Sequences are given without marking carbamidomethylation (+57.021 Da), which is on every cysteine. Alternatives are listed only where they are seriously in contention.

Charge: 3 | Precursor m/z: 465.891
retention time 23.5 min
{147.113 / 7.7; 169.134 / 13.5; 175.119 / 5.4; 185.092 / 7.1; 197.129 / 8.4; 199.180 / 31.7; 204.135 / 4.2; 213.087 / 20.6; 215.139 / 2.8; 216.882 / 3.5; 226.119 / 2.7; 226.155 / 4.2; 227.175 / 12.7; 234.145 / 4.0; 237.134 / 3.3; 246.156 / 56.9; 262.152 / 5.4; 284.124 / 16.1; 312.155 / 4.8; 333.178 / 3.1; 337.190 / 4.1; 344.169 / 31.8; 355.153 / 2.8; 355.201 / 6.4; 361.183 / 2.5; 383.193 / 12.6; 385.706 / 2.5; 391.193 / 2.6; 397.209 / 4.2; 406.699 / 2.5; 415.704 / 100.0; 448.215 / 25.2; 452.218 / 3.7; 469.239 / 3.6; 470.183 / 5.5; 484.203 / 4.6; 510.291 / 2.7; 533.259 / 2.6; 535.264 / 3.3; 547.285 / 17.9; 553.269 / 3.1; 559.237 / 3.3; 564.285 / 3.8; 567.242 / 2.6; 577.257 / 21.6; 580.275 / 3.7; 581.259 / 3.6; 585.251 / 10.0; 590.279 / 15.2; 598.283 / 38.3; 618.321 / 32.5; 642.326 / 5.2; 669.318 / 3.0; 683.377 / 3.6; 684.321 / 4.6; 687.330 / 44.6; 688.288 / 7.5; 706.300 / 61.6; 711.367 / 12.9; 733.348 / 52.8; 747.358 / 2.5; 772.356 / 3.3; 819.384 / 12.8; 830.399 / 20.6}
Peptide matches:
1. VHGGTTADM[Oxidation]IYSK, probability 0.90
Elemental formula: C59H94N16O21S
Explained intensity: 5%
From protein: E3 ubiquitin-protein ligase RNF213 (LOC509283, A0A3Q1LV49)
Neutral mass: 1394.651 Da
Stretches of unproven order: V1-H2, G3-T5, D8-M9
Peak annotations: y1 = 147.113, y2 = 234.145, b2 = 237.134, y3 = 397.209, b5 = 452.218, y4 = 510.291, b6-H2O = 535.264, b6 = 553.269, y11^2 = 580.275, y6 = 772.356
Probably mixed in: VPDAVSDAR (2+), giving y1 = 175.119, b2 = 197.129, y2 = 246.156, b3 = 312.155, y3 = 361.183, b4 = 383.193, y4 = 448.215, y5 = 547.285, y6 = 618.321, b7 = 684.321, y7 = 733.348, y8 = 830.399

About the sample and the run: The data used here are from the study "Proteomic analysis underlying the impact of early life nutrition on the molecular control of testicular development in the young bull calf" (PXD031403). The sample originates from Bos taurus. Digested with trypsin. MS instrument: Q Exactive | fragmentation: HCD.